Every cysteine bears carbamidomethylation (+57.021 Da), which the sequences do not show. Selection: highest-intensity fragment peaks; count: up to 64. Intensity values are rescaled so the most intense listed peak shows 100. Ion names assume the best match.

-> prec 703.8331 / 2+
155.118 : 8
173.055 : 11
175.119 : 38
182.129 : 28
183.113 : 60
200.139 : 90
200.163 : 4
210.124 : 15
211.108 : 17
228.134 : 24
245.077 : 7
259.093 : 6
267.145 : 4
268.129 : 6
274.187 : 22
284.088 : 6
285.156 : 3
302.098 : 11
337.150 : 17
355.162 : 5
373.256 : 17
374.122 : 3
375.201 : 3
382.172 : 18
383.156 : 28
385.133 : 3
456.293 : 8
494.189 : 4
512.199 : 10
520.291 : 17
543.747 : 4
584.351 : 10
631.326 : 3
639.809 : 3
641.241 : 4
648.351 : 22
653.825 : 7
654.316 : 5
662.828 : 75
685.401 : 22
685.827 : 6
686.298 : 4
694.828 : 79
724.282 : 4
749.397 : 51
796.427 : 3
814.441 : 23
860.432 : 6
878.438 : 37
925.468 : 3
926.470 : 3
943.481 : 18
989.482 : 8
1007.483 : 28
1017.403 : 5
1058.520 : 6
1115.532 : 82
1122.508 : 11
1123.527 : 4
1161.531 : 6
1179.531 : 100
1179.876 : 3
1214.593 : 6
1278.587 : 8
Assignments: y1 +R 175.119; y2 +V 274.187; y3 +V 373.256; y4 +M[+15.9949] 520.291; y5 +Q 648.351; y6 +T 749.397; y6^2 375.201; y7 +E 878.438; y8 +E 1007.483; y9 +D 1122.508; y10 +G 1179.531; y11^2 +V 639.809; b2 +QV 228.134; b3 +G 285.156; y4-64 456.293; y5-64 584.351; y5-17 631.326; y6-64 685.401; y7-64 814.441; y7-18 860.432; y8-64 943.481; y10-64 1115.532; y10-18 1161.531; y11-64 1214.593; b2-18 210.124; b2-17 211.108; b3-18 267.145; b3-17 268.129; b4-18 382.172; b4-17 383.156; b5-17 512.199; b6-17 641.241; a2 200.139; parent-18^2 694.828; GD internal 173.055; DE internal 245.077; EE internal 259.093; GDE-18 internal 284.088; GDE internal 302.098; DEE internal 374.122
Proposed peptide: QVGDEETQM[+15.9949]VVR (99%)
Bond coverage: 11 of 11
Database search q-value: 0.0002
Source protein: P-type domain-containing protein (RvY_18278-1, A0A1D1W6V6)
Location: 910-921
Taxon: Ramazzottius varieornatus
Neutral mass: 1405.652 Da
Residues the ladder does not order: none

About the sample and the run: Species in the dataset: Ramazzottius varieornatus and Hypsibius exemplaris. Experimental condition: material: storage cells; treatment: starved 48 h. The peptides result from digestion with trypsin. Note that the data were acquired on Orbitrap Exploris 480 with HCD fragmentation.